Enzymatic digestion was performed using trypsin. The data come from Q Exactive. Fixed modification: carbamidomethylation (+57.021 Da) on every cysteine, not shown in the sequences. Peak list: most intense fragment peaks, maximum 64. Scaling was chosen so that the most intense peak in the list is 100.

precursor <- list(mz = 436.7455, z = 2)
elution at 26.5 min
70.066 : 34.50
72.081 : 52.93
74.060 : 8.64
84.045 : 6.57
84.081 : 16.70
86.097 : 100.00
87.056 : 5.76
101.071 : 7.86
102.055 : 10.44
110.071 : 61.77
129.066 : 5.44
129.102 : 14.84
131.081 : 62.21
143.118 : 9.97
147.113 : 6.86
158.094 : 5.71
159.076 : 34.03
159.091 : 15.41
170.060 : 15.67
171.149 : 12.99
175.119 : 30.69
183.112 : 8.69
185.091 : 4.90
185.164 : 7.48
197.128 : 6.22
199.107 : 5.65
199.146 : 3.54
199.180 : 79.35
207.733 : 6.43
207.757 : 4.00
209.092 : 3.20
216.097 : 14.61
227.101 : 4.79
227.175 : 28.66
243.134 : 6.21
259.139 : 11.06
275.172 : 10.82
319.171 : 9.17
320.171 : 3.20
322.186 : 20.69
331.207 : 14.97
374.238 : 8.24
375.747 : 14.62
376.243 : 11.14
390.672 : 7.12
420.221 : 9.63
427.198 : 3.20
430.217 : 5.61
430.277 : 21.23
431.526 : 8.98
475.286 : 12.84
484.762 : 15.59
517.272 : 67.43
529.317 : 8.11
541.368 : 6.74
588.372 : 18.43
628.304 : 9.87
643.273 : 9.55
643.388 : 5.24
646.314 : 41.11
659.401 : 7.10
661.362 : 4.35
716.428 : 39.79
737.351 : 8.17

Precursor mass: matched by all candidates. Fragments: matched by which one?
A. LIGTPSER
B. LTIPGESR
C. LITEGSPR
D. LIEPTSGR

Final answer: D, LIEPTSGR. The number of matched b and y ions is 3 for A, 1 for B, 3 for C and 7 for D.

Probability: 98%
Interpreted peaks:
ion	m/z
imm. P	70.066
imm. T	74.060
imm. E-18	84.045
imm. L/I	86.097
imm. E	102.055
y1-17	158.094
y1	175.119
a2	199.180
b2	227.175
y5^2+	259.139
y3	319.171
y4	420.221
y5	517.272
y6-18	628.304
y6	646.314